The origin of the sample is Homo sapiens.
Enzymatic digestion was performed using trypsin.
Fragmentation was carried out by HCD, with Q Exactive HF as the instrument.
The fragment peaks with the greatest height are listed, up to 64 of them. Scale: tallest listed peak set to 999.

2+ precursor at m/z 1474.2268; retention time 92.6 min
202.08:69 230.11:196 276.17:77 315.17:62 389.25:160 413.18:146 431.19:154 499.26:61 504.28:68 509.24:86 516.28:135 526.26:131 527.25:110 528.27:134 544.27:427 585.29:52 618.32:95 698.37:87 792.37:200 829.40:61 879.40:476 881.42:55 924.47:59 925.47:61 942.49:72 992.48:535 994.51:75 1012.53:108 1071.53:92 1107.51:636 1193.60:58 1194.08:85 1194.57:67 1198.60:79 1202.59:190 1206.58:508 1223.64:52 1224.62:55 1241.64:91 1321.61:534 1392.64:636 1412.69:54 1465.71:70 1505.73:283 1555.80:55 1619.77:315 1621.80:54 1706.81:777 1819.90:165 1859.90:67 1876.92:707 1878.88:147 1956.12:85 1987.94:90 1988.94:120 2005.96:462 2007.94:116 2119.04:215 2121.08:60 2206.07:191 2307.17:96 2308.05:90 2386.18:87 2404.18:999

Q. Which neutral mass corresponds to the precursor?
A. Applying (m/z − 1.00728) × 2 yields 2946.439 Da.

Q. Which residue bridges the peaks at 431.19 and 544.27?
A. Peak-to-peak difference 113.08; matches leucine or isoleucine (L/I), residue mass 113.08.

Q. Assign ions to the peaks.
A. y2 +TR = 276.17, y3 +L = 389.25, y4 +D = 504.28, y5 +N = 618.32, y6 +C[Propionamide] = 792.37, y7 +S = 879.40, y8 +L = 992.48, y9 +D = 1107.51, y10 +V = 1206.58, y11 +D = 1321.61, y12 +A = 1392.64, y13 +L = 1505.73, y14 +N = 1619.77, y15 +S = 1706.81, y16 +L = 1819.90, y17 +G = 1876.92, y18 +E = 2005.96, y19 +L = 2119.04, y20 +S = 2206.07, y22 +PT = 2404.18, y22^2+ = 1202.59, b2 +TQ = 230.11, b4 +SN = 431.19, b5 +L = 544.27, b8 +PTS = 829.40, b9 +L = 942.49, b10 +E = 1071.53, b12 +GL = 1241.64, b15 +SNL = 1555.80, y17-NH3 = 1859.90, y18-H2O = 1987.94, y18-NH3 = 1988.94, y22-H2O = 2386.18, y22-NH3^2+ = 1194.08, b4-H2O = 413.18, b5-H2O = 526.26, b5-NH3 = 527.25, b9-H2O = 924.47, b9-NH3 = 925.47, b12-H2O = 1223.64, b12-NH3 = 1224.62, a5 = 516.28, p-NH3^2+ = 1465.71, internal SN = 202.08, internal SNL = 315.17, internal PTSLE = 528.27, internal PTSLEG = 585.29

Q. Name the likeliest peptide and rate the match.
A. TQSNLPTSLEGLSNLADVDLSC[Propionamide]NDLTR, confident, 99%

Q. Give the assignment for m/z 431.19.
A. The ion b4 accounts for m/z 431.19: the first 4 residues (TQSN), charge 1+.

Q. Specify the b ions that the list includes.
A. b2, b4, b5, b8, b9, b10, b12 and b15.

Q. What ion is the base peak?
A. The peak at m/z 2404.18 is assigned to y22, which represents the last 22 residues (PTSLEGLSNLADVDLSCNDLTR), charge 1+.